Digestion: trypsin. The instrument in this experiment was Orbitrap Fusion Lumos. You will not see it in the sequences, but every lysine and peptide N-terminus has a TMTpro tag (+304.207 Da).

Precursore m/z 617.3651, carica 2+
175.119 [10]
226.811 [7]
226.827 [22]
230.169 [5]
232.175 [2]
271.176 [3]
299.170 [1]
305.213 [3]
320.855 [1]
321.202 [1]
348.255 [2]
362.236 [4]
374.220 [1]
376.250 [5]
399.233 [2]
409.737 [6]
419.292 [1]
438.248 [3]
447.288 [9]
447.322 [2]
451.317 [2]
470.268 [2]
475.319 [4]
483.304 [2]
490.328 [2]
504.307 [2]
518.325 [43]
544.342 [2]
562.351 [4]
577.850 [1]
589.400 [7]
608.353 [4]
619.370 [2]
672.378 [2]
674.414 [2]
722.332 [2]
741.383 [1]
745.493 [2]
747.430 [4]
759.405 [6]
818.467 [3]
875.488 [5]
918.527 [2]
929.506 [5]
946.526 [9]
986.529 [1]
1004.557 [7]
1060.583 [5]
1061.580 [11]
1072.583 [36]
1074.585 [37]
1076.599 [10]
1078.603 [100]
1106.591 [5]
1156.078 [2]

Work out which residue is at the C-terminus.
Residue: arginine (R).

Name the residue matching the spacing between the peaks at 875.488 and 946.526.
Measured gap 71.038 versus residue mass 71.037: a match to alanine (A).

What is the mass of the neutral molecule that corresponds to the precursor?
First m/z − 1.00728, then × 2: 1232.716 Da.

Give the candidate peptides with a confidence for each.
1. GISGQAGAIR: 0.99

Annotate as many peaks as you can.
175.119 = y1 | 271.176 = y2-NH3 | 305.213 = whole tag | 362.236 = b1 | 399.233 = y4-NH3 | 447.322 = a2 | 470.268 = y5-NH3 | 475.319 = b2 | 544.342 = b3-H2O | 562.351 = b3 | 608.353 = precursor-H2O++ | 619.370 = b4 | 672.378 = y7 | 747.430 = b5 | 759.405 = y8 | 818.467 = b6 | 875.488 = b7 | 918.527 = a8 | 929.506 = b8-NH3 | 946.526 = b8